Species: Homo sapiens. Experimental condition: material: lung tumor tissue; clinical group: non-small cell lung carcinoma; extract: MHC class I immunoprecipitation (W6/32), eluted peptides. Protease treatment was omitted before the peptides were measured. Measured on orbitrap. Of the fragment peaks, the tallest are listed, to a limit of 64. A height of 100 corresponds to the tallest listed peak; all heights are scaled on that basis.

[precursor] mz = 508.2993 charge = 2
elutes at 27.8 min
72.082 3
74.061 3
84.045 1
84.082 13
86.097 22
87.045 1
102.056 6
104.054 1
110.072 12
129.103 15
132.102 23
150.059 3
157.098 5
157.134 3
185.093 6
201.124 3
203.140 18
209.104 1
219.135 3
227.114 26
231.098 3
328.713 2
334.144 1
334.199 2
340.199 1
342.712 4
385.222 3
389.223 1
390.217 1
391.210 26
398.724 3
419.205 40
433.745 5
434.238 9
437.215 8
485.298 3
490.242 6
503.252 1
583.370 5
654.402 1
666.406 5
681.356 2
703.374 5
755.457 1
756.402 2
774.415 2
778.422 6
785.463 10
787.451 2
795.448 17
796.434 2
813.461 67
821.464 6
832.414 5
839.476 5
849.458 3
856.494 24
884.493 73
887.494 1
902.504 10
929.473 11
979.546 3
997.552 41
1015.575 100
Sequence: KLRGQTEAL (99%)
PTMs: none; Chemical formula: C43H78N14O14; Calculated monoisotopic mass: 1014.5822 Da; Precursor mass error: +1.8 ppm; Bond coverage: 6 of 8; Organism: Homo sapiens; Precursor neutral mass: 1014.584 Da
Fragment annotation: 74.061 [imm. T], 84.045 [imm. E-H2O], 84.082 [imm. K-NH3], 86.097 [imm. L/I], 102.056 [imm. E], 132.102 [y1], 203.140 [y2], 334.199 [b6-NH3²⁺], 342.712 [b6²⁺], 398.724 [b7-NH3²⁺], 433.745 [b8-H2O²⁺], 434.238 [b8-NH3²⁺], 583.370 [b5], 666.406 [b6-H2O], 756.402 [y7-H2O], 774.415 [y7], 785.463 [a7], 795.448 [b7-H2O], 796.434 [b7-NH3], 813.461 [b7], 884.493 [b8], 887.494 [y8]